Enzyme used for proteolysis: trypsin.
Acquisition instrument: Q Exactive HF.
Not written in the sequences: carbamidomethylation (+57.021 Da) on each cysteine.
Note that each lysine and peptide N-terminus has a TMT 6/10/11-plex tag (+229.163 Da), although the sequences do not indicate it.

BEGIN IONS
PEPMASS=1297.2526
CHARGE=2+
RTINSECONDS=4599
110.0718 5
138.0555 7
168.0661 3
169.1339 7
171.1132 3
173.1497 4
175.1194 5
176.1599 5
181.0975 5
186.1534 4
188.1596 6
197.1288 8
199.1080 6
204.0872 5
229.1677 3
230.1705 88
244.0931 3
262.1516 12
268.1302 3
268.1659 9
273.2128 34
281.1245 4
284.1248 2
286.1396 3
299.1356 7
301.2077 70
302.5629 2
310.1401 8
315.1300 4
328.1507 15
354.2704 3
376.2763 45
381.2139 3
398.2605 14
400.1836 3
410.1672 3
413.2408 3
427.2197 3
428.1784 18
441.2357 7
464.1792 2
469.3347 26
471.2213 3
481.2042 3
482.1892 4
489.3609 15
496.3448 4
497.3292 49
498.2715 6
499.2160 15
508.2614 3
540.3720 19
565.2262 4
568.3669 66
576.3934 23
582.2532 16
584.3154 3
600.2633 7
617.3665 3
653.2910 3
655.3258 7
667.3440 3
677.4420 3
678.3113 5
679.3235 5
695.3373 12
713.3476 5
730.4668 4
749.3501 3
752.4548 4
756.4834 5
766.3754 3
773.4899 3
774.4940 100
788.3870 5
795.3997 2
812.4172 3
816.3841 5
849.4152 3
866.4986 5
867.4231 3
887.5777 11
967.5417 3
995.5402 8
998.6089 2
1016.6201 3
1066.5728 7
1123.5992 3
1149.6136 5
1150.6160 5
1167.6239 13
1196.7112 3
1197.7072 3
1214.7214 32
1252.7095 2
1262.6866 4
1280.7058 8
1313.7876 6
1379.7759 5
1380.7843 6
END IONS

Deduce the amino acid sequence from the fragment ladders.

The neutral mass is 2592.491 Da for the 2+ precursor at m/z 1297.2526.

From the C-terminus, the y series, with water plus one proton (19.018) as its origin:
y1 376.2763: +357.2585 = K(+229.16)
y2 489.3609: +113.0846 = L/I
y3 576.3934: +87.0325 = S
y4 677.4420: +101.0486 = T
y5 774.4940: +97.0520 = P
y6 887.5777: +113.0837 = L/I
y7 1016.6201: +129.0424 = E
y9 1214.7214: +198.1013 = a gap that could be P + T
y10 1313.7876: +99.0662 = V
Last y ion to whole peptide (MH+): 1279.71 = an open gap

b ions: N-terminus first, starting mass one proton (1.007):
b1 301.2077: +300.2004 = A with the terminal +229.16
b2 398.2605: +97.0528 = P
b3 497.3292: +99.0687 = V
b4 568.3669: +71.0377 = A
b6 752.4548: +184.0879 = a gap that could be P + S
b7 866.4986: +114.0438 = N
b8 995.5402: +129.0416 = E
b9 1066.5728: +71.0326 = A
b10 1167.6239: +101.0511 = T
b11 1280.7058: +113.0819 = L/I
b12 1379.7759: +99.0701 = V

That gives APVA[184.0879]NEATLV[198.1013]ELPTSLK; these steps do not settle the rest. Mass does not tell L from I, so L stands for either.

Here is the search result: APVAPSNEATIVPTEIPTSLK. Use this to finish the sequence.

The gap of 184.0879 is PS, calculated 184.085.
The gap of 198.1013 is PT, calculated 198.100.
Its calculated mass is 2592.478 Da, and the precursor gives 2592.491.

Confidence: 99%
Ion assignments: 169.1339 -> internal PV-28; 171.1132 -> internal VA; 181.0975 -> internal PT-18; 197.1288 -> internal PV; 199.1080 -> internal PT; 230.1705 -> tag ion; 244.0931 -> internal NE; 268.1302 -> internal PTS-18; 268.1659 -> internal PVA; 273.2128 -> a1; 281.1245 -> internal PSN-18; 286.1396 -> internal PTS; 299.1356 -> internal PSN; 301.2077 -> b1; 310.1401 -> internal PTE-18; 315.1300 -> internal NEA; 328.1507 -> internal PTE; 376.2763 -> y1; 398.2605 -> b2; 427.2197 -> internal VPTE; 428.1784 -> internal PSNE; 441.2357 -> internal PTEI; 469.3347 -> a3; 489.3609 -> y2; 497.3292 -> b3; 499.2160 -> internal PSNEA; 540.3720 -> a4; 568.3669 -> b4; 576.3934 -> y3; 600.2633 -> internal PSNEAT; 677.4420 -> y4; 752.4548 -> b6; 756.4834 -> y5-18; 774.4940 -> y5; 866.4986 -> b7; 887.5777 -> y6; 967.5417 -> a8; 995.5402 -> b8; 998.6089 -> y7-18; 1016.6201 -> y7; 1066.5728 -> b9; 1149.6136 -> b10-18; 1150.6160 -> b10-18 13C; 1167.6239 -> b10; 1196.7112 -> y9-18; 1197.7072 -> y9-18 13C; 1214.7214 -> y9; 1252.7095 -> a11; 1262.6866 -> b11-18; 1280.7058 -> b11; 1313.7876 -> y10; 1379.7759 -> b12; 1380.7843 -> b12 13C